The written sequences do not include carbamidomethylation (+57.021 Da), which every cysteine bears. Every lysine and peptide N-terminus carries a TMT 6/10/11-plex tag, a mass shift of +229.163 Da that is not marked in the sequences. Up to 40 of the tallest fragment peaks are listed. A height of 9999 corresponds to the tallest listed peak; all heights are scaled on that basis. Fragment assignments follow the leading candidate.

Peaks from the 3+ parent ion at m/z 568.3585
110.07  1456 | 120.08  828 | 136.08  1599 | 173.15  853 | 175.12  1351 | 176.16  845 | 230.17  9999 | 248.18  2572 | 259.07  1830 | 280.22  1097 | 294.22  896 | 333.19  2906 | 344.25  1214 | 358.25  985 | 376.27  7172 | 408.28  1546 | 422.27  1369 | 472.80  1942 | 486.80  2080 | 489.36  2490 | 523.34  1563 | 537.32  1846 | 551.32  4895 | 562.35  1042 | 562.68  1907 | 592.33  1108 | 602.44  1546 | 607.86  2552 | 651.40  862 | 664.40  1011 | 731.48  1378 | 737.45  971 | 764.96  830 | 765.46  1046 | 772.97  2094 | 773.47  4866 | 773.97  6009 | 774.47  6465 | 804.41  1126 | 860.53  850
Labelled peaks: cleaved tag = 230.17 | b1++ = 294.22 | b2++ = 358.25 | y1 = 376.27 | b3++ = 422.27 | b4++ = 486.80 | y2 = 489.36 | b5++ = 551.32 | prec-H2O+++ = 562.35 | prec-NH3+++ = 562.68 | y3 = 602.44 | b6++ = 607.86 | b7++ = 664.40 | y4 = 731.48 | y5 = 860.53
Rank 1: KQQEELLK (prob. 0.99)
Mods: only the fixed ones | Chemical formula: C68[13C]12H138N15[15N]3O21 | Error: -3.6 ppm | Matched intensity: 45% | Backbone bonds with an ion: 7 of 7 | Precursor neutral mass: 1702.054 Da | Residues whose order the peaks leave open: none

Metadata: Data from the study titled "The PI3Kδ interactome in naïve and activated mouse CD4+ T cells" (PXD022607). The origin of the sample is Mus musculus. Protein digestion was performed with trypsin. The peptide ions were fragmented by HCD; the mass spectrometer was Q Exactive Plus.